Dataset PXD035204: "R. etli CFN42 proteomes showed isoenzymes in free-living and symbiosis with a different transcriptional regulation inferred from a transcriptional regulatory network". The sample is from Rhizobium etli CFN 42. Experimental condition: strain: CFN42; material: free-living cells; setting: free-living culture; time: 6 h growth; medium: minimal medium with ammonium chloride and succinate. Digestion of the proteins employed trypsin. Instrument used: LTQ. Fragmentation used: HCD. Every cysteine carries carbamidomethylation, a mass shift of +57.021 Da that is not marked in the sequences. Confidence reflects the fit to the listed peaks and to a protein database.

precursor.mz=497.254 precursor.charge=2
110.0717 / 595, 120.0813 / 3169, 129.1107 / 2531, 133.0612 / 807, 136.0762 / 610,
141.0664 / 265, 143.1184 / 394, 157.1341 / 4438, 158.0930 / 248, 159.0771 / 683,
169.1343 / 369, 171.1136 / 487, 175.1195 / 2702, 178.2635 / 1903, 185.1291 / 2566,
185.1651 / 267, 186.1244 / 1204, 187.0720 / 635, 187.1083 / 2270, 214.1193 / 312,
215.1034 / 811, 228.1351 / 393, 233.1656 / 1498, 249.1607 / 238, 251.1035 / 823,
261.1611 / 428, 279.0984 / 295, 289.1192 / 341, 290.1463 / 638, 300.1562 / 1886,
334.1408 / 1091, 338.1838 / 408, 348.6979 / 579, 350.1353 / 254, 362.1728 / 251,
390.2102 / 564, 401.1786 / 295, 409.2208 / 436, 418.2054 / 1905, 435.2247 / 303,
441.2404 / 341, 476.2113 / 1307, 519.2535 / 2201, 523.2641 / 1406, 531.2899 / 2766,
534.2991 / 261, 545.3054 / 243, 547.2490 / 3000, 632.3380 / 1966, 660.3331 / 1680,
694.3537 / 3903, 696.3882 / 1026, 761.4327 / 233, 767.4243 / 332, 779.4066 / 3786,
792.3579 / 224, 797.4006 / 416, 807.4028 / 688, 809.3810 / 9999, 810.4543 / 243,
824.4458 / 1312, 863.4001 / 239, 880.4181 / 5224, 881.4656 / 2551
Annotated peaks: 175.1195 = y1; 290.1463 = y2; 418.2054 = y3; 531.2899 = y4; 694.3537 = y5; 809.3810 = y6; 880.4181 = y7; 185.1291 = b2; 300.1562 = b3; 158.0930 = y1-17; 401.1786 = y3-17; 792.3579 = y6-17; 157.1341 = a2; 159.0771 = int. AD-28; 187.0720 = int. AD; 251.1035 = int. DY-28; 279.0984 = int. DY; 350.1353 = int. ADY; 136.0762 = Imm-Y
Possible sequences:
  LADYLQDR, secure
Modifications: none; Calculated mass: 992.4927 Da; Explained intensity: 47%; Cleavages seen: 7 of 7; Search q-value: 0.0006; Protein's organism: Rhizobium etli; Stretches of unproven order: none